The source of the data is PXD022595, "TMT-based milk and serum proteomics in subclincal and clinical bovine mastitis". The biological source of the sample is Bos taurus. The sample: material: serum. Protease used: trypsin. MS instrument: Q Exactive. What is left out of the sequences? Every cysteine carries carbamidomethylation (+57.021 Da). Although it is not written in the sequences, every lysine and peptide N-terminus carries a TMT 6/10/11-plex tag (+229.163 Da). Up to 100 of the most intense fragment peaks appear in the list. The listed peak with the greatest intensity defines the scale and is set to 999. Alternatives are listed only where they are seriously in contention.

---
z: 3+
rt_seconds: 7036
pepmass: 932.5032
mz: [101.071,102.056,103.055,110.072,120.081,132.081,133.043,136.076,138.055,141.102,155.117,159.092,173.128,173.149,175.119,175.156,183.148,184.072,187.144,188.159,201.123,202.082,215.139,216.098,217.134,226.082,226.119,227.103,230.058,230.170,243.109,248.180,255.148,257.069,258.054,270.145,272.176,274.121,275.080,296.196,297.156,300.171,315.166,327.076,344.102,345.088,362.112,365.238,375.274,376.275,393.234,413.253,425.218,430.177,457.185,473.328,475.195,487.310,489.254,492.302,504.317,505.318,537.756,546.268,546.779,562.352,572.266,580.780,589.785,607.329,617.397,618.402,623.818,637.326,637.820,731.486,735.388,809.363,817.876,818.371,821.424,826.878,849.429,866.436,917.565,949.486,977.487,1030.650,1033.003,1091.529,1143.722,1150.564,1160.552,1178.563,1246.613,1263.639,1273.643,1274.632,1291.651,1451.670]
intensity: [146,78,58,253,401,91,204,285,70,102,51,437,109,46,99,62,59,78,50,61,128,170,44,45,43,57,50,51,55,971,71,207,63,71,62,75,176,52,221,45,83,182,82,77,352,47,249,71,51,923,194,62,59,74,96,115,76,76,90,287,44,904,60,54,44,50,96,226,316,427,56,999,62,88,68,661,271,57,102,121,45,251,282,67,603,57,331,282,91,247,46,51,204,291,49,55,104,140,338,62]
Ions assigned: 376.28 y1 +K, 505.32 y2 +E, 618.40 y3 +I, 731.49 y4 +L, 917.57 y5 +W, 1030.65 y6 +L, 1143.72 y7 +L, 393.23 b1 +Y, 492.30 b2 +V, 607.33 b3 +D, 735.39 b4 +Q, 849.43 b5 +N, 977.49 b6 +Q, 1091.53 b7 +N, 1178.56 b8 +S, 1291.65 b9 +I, 1451.67 b10 +C, 487.31 y2-H2O, 1160.55 b8-H2O, 1273.64 b9-H2O, 365.24 a1, 1150.56 a8, 173.13 internal-SI-CO, 184.07 internal-NS-H2O, 201.12 internal-SI, 202.08 internal-NS, 243.11 internal-QN, 272.18 internal-LW-CO, 274.12 internal-IC, 275.08 internal-CN, 297.16 internal-NSI-H2O, 300.17 internal-LW, 315.17 internal-NSI, 344.10 internal-CNS-H2O, 362.11 internal-CNS, 413.25 internal-LLW, 475.20 internal-NSIC, 101.07 Imm-Q, 102.06 Imm-E, 133.04 Imm-C(cam), 136.08 Imm-Y, 159.09 Imm-W, 230.17 cleaved tag
What it could be: {"YVDQNQNSICNSLLWLIEK": "50%", "YVDQNQNSICNSLLWLLEK": "50%"}
Precursor neutral mass: 2794.488 Da